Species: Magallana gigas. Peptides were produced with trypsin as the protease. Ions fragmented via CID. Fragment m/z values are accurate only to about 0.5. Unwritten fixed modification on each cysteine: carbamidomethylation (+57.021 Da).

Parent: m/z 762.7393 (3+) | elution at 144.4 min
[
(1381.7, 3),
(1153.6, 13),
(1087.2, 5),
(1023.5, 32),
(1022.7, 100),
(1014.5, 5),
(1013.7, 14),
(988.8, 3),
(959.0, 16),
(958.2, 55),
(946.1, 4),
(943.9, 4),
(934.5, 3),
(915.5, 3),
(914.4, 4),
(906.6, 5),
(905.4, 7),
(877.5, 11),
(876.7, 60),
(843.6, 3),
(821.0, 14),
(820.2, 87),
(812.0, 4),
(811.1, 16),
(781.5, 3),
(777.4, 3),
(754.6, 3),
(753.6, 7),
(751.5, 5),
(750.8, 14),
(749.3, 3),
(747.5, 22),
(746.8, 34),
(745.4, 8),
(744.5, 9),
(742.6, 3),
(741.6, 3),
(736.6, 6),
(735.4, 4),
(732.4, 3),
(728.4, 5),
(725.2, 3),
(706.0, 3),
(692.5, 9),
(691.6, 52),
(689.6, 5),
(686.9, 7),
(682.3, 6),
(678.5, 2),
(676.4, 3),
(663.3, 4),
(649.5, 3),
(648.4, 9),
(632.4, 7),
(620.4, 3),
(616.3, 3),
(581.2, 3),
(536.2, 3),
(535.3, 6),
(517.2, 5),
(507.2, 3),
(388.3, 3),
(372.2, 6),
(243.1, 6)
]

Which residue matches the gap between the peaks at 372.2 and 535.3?
The difference is 163.1, which corresponds to tyrosine (Y), residue mass 163.1.

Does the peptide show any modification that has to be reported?
Modifications to report: none.

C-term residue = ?
Lysine, written K.

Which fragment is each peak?
y7	781.5
y12	1381.7
y12^2+	691.6
y14^2+ +EQ	820.2
y15^2+ +L	876.7
y16^2+ +Y	958.2
y17^2+ +E	1022.7
y18^2+ +E	1087.2
b2 +LE	243.1
b3 +E	372.2
b4 +Y	535.3
b5 +L	648.4
b6 +E	777.4
b7 +Q	905.4
y10-NH3	1153.6
y14-H2O^2+	811.1
b4-H2O	517.2
b12-H2O^2+	744.5
b4 isotope	536.2
b5 isotope	649.5
b7 isotope	906.6

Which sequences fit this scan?
  LEEYLEQPNLLYSLLSHPK (confident, 99%)

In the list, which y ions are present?
y7, y12, y14, y15, y16, y17 and y18.

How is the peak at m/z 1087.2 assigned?
m/z 1087.2 corresponds to y18^2+, i.e. the last 18 residues (EEYLEQPNLLYSLLSHPK), charge 2+.